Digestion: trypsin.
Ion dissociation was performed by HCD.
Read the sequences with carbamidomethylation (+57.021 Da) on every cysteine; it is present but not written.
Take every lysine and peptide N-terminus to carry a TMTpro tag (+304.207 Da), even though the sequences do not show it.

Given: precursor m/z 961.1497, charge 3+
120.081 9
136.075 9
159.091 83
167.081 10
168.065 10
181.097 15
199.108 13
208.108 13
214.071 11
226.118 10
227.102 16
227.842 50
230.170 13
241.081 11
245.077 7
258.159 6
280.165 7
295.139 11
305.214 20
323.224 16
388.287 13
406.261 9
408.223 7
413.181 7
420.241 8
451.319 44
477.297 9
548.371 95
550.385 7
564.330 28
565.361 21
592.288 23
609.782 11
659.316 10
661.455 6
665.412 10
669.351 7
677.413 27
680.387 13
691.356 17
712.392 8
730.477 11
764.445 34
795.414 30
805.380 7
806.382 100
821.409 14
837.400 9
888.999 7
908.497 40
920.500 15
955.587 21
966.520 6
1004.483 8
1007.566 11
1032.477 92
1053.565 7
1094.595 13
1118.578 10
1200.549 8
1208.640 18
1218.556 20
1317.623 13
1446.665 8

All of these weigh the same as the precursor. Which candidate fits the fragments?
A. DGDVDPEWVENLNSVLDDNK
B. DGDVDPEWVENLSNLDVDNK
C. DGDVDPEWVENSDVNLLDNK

(A)
Counting the matched b and y ions gives 16 for A, 13 for B and 11 for C.

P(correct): 0.99
Explained peaks: {"imm. W": 159.091, "internal-PE-28": 199.108, "internal-PE": 227.102, "tag ion": 305.214, "internal-PEW": 413.181, "b1": 420.241, "y1": 451.319, "y2": 565.361, "b3": 592.288, "y3": 680.387, "b4": 691.356, "y4": 795.414, "b5": 806.382, "y5": 908.497, "a7": 1004.483, "y6": 1007.566, "b7": 1032.477, "y7": 1094.595, "b8-18": 1200.549, "y8": 1208.640, "b8": 1218.556, "b9": 1317.623, "b10": 1446.665}